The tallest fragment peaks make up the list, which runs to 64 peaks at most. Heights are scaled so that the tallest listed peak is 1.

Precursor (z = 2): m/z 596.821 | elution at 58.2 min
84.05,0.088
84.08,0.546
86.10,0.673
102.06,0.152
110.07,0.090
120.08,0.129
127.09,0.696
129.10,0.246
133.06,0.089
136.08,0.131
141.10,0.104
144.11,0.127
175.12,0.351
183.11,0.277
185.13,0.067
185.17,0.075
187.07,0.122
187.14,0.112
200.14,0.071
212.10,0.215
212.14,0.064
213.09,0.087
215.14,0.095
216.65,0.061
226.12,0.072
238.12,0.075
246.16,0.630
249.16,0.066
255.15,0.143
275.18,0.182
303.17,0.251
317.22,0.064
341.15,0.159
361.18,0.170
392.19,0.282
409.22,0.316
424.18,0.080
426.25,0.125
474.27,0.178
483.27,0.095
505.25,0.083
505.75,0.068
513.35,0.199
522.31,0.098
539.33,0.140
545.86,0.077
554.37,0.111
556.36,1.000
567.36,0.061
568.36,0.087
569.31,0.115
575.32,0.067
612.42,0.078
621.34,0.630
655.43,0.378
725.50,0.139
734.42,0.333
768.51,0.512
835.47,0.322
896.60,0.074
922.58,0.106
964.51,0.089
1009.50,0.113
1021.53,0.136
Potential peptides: {"K[Carbamyl]GETLFIDAR": "70%", "[Carbamyl]-KGETLFIDAR": "15%"}
Peak assignments, assuming the first:
86.10 → immonium L/I
246.16 → y2
621.34 → y5
175.12 → y1
734.42 → y6
835.47 → y7
212.10 → b2-NH3
474.27 → y4
361.18 → y3
341.15 → b3-NH3
102.06 → immonium E
1021.53 → y9
120.08 → immonium F
144.11 → a1
964.51 → y8
84.05 → immonium E-H2O

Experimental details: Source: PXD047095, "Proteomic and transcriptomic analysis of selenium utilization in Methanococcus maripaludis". Sample source (organism): Methanococcus maripaludis. The proteins were cleaved with trypsin. Precursors were fragmented using HCD; instrument: Q Exactive.